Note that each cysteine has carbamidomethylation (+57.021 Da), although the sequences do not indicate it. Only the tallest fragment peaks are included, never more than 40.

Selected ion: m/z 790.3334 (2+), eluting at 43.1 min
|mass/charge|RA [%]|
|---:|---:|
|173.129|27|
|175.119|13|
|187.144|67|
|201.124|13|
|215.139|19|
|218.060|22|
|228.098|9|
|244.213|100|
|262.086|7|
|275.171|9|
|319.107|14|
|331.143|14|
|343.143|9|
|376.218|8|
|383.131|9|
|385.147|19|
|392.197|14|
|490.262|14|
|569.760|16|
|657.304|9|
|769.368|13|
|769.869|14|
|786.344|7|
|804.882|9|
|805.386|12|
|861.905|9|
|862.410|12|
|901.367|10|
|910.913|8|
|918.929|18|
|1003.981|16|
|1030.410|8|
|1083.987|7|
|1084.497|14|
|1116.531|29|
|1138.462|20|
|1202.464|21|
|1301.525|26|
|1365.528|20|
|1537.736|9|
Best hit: TIYGDEDEYM[+15.9949]ATR
Confidence in the match: very high, 99%
Close rivals: -
Elemental formula: C66H98N16O27S; Calculated mass: 1578.6508 Da; Mass error: +0.9 ppm; Share of listed intensity explained: 32%; Cleavages seen: 7 of 12; From protein: Protein kinase, putative (EHI_152540, C4LSU1); Neutral mass: 1578.652 Da
Ion assignments:
175.119 → y1
657.304 → y5
786.344 → y6
901.367 → y7
1030.410 → y8
1202.464 → y10
1365.528 → y11
215.139 → b2
1138.462 → y10-CH4SO
1301.525 → y11-CH4SO
187.144 → a2

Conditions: The sample was prepared from Entamoeba histolytica HM-1:IMSS. The sample: strain: HM-1:IMSS; material: trophozoites; genotype: HA-EhRacM overexpression; treatment: DSP crosslinking; medium: BIS medium; extract: anti-HA co-immunoprecipitation eluate. Proteins were cut into peptides with trypsin. Instrument used: Orbitrap Fusion Lumos.